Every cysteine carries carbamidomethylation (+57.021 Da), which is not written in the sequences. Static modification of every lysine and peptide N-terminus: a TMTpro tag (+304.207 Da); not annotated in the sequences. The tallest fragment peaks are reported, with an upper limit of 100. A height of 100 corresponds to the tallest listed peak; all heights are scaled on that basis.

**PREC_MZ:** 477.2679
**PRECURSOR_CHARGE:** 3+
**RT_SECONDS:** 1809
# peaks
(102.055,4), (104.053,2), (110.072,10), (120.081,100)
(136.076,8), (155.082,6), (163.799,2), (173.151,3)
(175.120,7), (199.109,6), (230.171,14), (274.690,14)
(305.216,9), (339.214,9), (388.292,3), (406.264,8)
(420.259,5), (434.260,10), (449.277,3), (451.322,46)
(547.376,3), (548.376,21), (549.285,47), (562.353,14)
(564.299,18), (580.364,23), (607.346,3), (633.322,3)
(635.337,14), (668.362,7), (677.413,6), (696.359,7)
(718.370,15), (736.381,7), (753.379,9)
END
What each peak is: 451.322 (y1 +K), 580.364 (y2 +E), 677.413 (y3 +P), 339.214 (y3(2+)), 434.260 (b1 +E), 549.285 (b2 +D), 696.359 (b3 +F), 753.379 (b4 +G), 562.353 (y2-H2O), 406.264 (a1), 668.362 (a3), 155.082 (int. GP), 102.055 (E immonium), 120.081 (F immonium), 305.216 (cleaved tag)
Sequence: EDFGPEK
Confidence: almost certain, 99%
Molecular formula: C52[13C]14H102N10[15N]4O20
Share of listed intensity explained: 66%
Cleavages seen: 6 of 6
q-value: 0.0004
Protein: Microtubule-associated protein 1B (Map1b, P14873)
Residues: 1465-1471
Protein's organism: Mus musculus
Residues the ladder does not order: none

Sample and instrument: The sample was sourced from Mus musculus. The sample: material: medial prefrontal cortex. Proteolytic enzyme: trypsin. The mass spectrometer used for acquisition was Orbitrap Fusion Lumos.